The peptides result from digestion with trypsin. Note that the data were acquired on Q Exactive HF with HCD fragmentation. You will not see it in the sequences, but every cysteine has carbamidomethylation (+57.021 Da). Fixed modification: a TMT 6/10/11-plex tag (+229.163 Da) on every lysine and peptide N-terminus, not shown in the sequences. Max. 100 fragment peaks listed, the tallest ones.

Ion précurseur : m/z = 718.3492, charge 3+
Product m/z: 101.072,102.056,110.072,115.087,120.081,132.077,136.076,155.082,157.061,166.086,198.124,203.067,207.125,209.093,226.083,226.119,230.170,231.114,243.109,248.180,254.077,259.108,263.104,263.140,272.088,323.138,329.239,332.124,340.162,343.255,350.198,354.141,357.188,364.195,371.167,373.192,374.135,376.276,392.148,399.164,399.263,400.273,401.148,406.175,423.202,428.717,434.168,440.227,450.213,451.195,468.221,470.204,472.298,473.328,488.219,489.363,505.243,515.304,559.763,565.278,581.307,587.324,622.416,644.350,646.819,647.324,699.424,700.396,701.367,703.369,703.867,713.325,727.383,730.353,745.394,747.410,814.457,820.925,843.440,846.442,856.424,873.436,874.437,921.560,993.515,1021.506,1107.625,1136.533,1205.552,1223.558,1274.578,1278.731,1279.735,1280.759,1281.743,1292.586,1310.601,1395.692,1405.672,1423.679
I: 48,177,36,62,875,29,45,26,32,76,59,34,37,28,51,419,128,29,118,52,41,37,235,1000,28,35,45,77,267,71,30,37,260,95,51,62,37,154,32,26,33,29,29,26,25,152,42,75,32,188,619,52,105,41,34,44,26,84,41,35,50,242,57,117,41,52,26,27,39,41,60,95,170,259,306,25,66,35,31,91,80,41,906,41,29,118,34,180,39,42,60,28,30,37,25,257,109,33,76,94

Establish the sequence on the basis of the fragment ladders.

The uncharged mass of the precursor at m/z 718.3492 (3+) is 2152.026 Da.

y series, C-terminal end first, starting from the mass of water plus a proton (19.018):
y1 166.086: +147.068 = F
y2 263.140: +97.054 = P
y4 505.243: +242.103 = maybe N + Q; order not shown
y6 730.353: +225.110 = maybe P + Q; order not shown
y7 843.440: +113.087 = L/I
The gap from the last y ion to the whole peptide (MH+) is 1309.59, which corresponds to an open gap

With a proton (1.007) as the starting point, the b ladder from the N-terminus reads:
b1 343.255: +342.248 = L/I with the terminal +229.16
b2 472.298: +129.043 = E
b3 587.324: +115.026 = D
b4 644.350: +57.026 = G
b5 745.394: +101.044 = T
b6 874.437: +129.043 = E
b7 1021.506: +147.069 = F
b8 1136.533: +115.027 = D
b9 1223.558: +87.025 = S
b10 1310.601: +87.043 = S
b11 1423.679: +113.078 = L/I

From these steps alone: LEDGTEFDSSL[225.110 Da][242.103 Da]PF. L stands for leucine or isoleucine, which have the same mass.

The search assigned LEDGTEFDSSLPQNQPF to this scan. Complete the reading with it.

Gap 225.110 -> PQ (225.111)
Gap 242.103 -> NQ (242.102)
The whole peptide comes to 2152.016 Da, against 2152.026 measured.

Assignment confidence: almost certain
What each peak is: 166.09 is y1, 263.14 is y2, 505.24 is y4, 730.35 is y6, 843.44 is y7, 343.26 is b1, 472.30 is b2, 587.32 is b3, 644.35 is b4, 745.39 is b5, 874.44 is b6, 1021.51 is b7, 1136.53 is b8, 1223.56 is b9, 1310.60 is b10, 1423.68 is b11, 488.22 is y4-NH3, 713.33 is y6-NH3, 727.38 is b5-H2O, 856.42 is b6-H2O, 1205.55 is b9-H2O, 1292.59 is b10-H2O, 1405.67 is b11-H2O, 846.44 is a6, 993.52 is a7, 1395.69 is a11, 198.12 is int. PQ-CO, 203.07 is int. DS, 226.12 is int. PQ, 243.11 is int. QN, 263.10 is int. FD, 340.16 is int. PQN, 371.17 is int. QNQ, 374.14 is int. EFD-H2O, 392.15 is int. EFD, 468.22 is int. PQNQ, 565.28 is int. PQNQP, 101.07 is immonium Q, 102.06 is immonium E, 120.08 is immonium F, 230.17 is cleaved tag